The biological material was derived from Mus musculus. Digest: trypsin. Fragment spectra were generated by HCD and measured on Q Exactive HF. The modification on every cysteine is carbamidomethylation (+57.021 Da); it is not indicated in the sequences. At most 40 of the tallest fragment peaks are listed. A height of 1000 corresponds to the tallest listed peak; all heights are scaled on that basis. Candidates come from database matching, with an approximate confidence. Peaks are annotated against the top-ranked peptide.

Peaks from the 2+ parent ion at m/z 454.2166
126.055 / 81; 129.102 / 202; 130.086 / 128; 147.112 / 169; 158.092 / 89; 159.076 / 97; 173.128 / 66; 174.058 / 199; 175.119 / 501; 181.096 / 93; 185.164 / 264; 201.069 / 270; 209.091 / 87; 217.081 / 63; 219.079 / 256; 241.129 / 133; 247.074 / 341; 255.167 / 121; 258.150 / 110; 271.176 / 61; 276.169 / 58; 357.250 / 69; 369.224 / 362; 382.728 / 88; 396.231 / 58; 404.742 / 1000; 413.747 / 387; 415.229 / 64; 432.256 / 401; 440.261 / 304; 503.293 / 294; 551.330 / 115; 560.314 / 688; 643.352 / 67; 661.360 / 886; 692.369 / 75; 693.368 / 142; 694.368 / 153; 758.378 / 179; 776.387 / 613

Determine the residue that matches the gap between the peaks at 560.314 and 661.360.
Taking the difference yields 101.046, in agreement with threonine (T), residue mass 101.048.

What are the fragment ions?
175.119,y1 +R
432.256,y4 +GSI
503.293,y5 +A
560.314,y6 +G
661.360,y7 +T
776.387,y8 +D
247.074,b2 +MD
158.092,y1-NH3
271.176,y2-NH3
415.229,y4-NH3
643.352,y7-H2O
758.378,y8-H2O
219.079,a2
159.076,int TG
217.081,int DT

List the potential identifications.
MDTGAGSIR (prob. 99%)

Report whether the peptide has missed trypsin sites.
It has none.

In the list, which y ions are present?
y1, y4, y5, y6, y7 and y8.

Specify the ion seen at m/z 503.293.
Ion: y5. m/z: 503.293. Corresponds to the last 5 residues (AGSIR), charge 1+.

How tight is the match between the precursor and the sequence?
The error is -4.7 ppm, given a calculated m/z of 454.2187.